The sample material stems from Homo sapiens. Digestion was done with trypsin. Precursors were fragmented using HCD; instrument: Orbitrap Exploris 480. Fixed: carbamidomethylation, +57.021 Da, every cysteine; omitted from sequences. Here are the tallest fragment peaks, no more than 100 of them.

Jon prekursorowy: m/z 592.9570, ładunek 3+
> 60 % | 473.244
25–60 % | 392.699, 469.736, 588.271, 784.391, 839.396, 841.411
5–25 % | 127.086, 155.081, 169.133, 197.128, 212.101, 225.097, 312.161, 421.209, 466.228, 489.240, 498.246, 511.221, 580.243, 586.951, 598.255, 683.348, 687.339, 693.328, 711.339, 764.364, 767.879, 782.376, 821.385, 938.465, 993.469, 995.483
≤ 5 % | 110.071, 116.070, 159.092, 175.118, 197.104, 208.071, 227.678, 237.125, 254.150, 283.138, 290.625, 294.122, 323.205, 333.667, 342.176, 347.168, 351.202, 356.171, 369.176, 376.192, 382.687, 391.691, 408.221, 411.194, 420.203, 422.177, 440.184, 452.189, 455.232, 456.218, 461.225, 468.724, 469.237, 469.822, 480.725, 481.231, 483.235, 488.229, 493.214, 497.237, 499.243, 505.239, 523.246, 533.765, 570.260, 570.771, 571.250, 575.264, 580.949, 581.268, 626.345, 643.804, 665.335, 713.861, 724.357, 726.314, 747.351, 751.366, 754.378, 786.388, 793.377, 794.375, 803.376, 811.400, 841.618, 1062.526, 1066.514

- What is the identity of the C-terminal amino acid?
  The residue is arginine (R).

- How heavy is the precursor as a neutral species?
  M = (m/z − 1.00728) × 3 = 1775.849 Da.

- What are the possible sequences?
  SHSQASLAGPGPVDPSNR [99%]

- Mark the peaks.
  H immonium 110.071
GP-CO internal 127.086
GP internal 155.081
PV-CO internal 169.133
y1 175.118
a2 197.104
PV internal 197.128
GPG internal 212.101
b2 225.097
y4^2+ 237.125
GPV internal 254.150
AGPG internal 283.138
b6-H2O^2+ 290.625
b3-H2O 294.122
b7-H2O^2+ 347.168
PGPV internal 351.202
b7^2+ 356.171
GPVD internal 369.176
y3 376.192
b8-H2O^2+ 382.687
b8^2+ 391.691
y7^2+ 392.699
b9-H2O^2+ 411.194
b9^2+ 420.203
y8^2+ 421.209
b4-H2O 422.177
b4 440.184
y4-H2O 455.232
y4-NH3 456.218
y9-NH3^2+ 461.225
PGPVD internal 466.228
b10^2+ 468.724
y9^2+ 469.736
y4 473.244
b11-H2O^2+ 488.229
y10-H2O^2+ 489.240
b5-H2O 493.214
b11^2+ 497.237
y10^2+ 498.246
b5 511.221
y11^2+ 533.765
y5-H2O 570.260
b6-H2O 580.243
precursor-H2O^3+ 586.951
y5 588.271
b6 598.255
b14-H2O^2+ 643.804
a7 683.348
y6 687.339
b7-H2O 693.328
b7 711.339
y15-H2O^2+ 724.357
a8 754.378
b8-H2O 764.364
y16-H2O^2+ 767.879
b8 782.376
y7 784.391
a9 811.400
b9-H2O 821.385
b9 839.396
y8 841.411
y9 938.465
b11 993.469
y10 995.483
y11 1066.514

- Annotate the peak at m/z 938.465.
  Identity of m/z 938.465: y9 - the last 9 residues (PGPVDPSNR), charge 1+.

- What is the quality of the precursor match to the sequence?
  The calculated value is m/z 592.9590, and the resulting error is -3.3 ppm.